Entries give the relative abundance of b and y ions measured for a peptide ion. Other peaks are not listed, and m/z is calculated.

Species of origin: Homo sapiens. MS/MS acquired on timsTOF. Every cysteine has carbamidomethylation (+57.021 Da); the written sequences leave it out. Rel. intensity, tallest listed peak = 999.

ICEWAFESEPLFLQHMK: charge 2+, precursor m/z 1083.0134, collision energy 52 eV
<peak mz="274.122" i="791"/> <b2>
<peak mz="543.271" i="999"/> <y4>
<peak mz="589.244" i="564"/> <b4>
<peak mz="660.281" i="643"/> <b5>
<peak mz="803.423" i="623"/> <y6>
<peak mz="936.392" i="317"/> <b7>
<peak mz="1013.560" i="900"/> <y8>
<peak mz="1023.424" i="791"/> <b8>
<peak mz="1142.603" i="574"/> <y9>
<peak mz="1152.467" i="247"/> <b9>
<peak mz="1229.635" i="564"/> <y10>

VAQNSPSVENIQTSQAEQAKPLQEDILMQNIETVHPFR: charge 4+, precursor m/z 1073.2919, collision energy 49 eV
<peak mz="419.240" i="868"/> <y3>
<peak mz="500.246" i="523"/> <b5>
<peak mz="556.299" i="868"/> <y4>
<peak mz="655.367" i="345"/> <y5>
<peak mz="684.331" i="999"/> <b7>
<peak mz="756.415" i="961"/> <y6>
<peak mz="1090.562" i="878"/> <y18++>
<peak mz="1112.585" i="345"/> <y9>

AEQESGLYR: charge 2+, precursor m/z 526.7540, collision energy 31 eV
<peak mz="201.087" i="414"/> <b2>
<peak mz="329.146" i="315"/> <b3>
<peak mz="338.182" i="486"/> <y2>
<peak mz="451.266" i="315"/> <y3>
<peak mz="458.188" i="265"/> <b4>
<peak mz="508.288" i="392"/> <y4>
<peak mz="545.220" i="348"/> <b5>
<peak mz="595.320" i="999"/> <y5>
<peak mz="724.362" i="618"/> <y6>
<peak mz="852.421" i="679"/> <y7>
<peak mz="981.464" i="177"/> <y8>

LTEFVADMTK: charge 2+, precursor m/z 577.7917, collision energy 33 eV
<peak mz="248.160" i="609"/> <y2>
<peak mz="379.201" i="569"/> <y3>
<peak mz="491.250" i="397"/> <b4>
<peak mz="565.265" i="582"/> <y5>
<peak mz="664.333" i="457"/> <y6>
<peak mz="811.402" i="999"/> <y7>
<peak mz="940.444" i="609"/> <y8>
<peak mz="1041.492" i="185"/> <y9>

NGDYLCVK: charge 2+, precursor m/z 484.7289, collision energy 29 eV
<peak mz="406.212" i="684"/> <y3>
<peak mz="519.296" i="694"/> <y4>
<peak mz="563.246" i="342"/> <b5>
<peak mz="682.359" i="611"/> <y5>
<peak mz="723.277" i="472"/> <b6>
<peak mz="797.386" i="407"/> <y6>
<peak mz="854.408" i="999"/> <y7>

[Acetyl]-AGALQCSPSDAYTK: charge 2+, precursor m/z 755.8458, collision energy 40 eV
<peak mz="411.224" i="521"/> <y3>
<peak mz="482.261" i="999"/> <y4>
<peak mz="597.288" i="645"/> <y5>
<peak mz="730.319" i="205"/> <b7>
<peak mz="781.373" i="540"/> <y7>
<peak mz="868.405" i="341"/> <y8>
<peak mz="1028.435" i="205"/> <y9>
<peak mz="1029.431" i="155"/> <b10>
<peak mz="1100.468" i="354"/> <b11>
<peak mz="1156.494" i="552"/> <y10>

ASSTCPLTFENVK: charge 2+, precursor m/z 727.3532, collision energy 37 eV
<peak mz="246.108" i="300"/> <b3>
<peak mz="347.156" i="300"/> <b4>
<peak mz="360.224" i="328"/> <y3>
<peak mz="489.267" i="628"/> <y4>
<peak mz="507.187" i="250"/> <b5>
<peak mz="604.240" i="101"/> <b6>
<peak mz="636.335" i="460"/> <y5>
<peak mz="717.324" i="164"/> <b7>
<peak mz="737.383" i="628"/> <y6>
<peak mz="818.371" i="258"/> <b8>
<peak mz="850.467" i="328"/> <y7>
<peak mz="947.520" i="999"/> <y8>
<peak mz="1107.550" i="172"/> <y9>
<peak mz="1208.598" i="414"/> <y10>

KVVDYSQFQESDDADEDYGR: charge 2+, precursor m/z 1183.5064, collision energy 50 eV
<peak mz="327.239" i="645"/> <b3>
<peak mz="395.204" i="623"/> <y3>
<peak mz="442.266" i="999"/> <b4>
<peak mz="510.231" i="907"/> <y4>
<peak mz="605.329" i="978"/> <b5>
<peak mz="639.273" i="425"/> <y5>
<peak mz="692.361" i="213"/> <b6>
<peak mz="820.420" i="347"/> <b7>
<peak mz="825.337" i="822"/> <y7>
<peak mz="940.364" i="241"/> <y8>
<peak mz="967.488" i="411"/> <b8>
<peak mz="1055.391" i="191"/> <y9>
<peak mz="1095.547" i="354"/> <b9>
<peak mz="1142.423" i="496"/> <y10>
<peak mz="1271.466" i="85"/> <y11>
<peak mz="1541.675" i="383"/> <b13>

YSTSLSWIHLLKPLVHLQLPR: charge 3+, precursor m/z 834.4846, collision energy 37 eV
<peak mz="439.182" i="403"/> <b4>
<peak mz="536.835" i="465"/> <y9++>
<peak mz="626.398" i="209"/> <y5>
<peak mz="657.424" i="333"/> <y11++>
<peak mz="713.966" i="441"/> <y12++>
<peak mz="763.457" i="287"/> <y6>
<peak mz="782.496" i="658"/> <y13++>
<peak mz="839.038" i="705"/> <y14++>
<peak mz="975.594" i="573"/> <y16++>
<peak mz="975.610" i="999"/> <y8>
<peak mz="1032.136" i="271"/> <y17++>
<peak mz="1072.663" i="263"/> <y9>
<peak mz="1126.176" i="349"/> <y19++>
<peak mz="1188.605" i="256"/> <b10>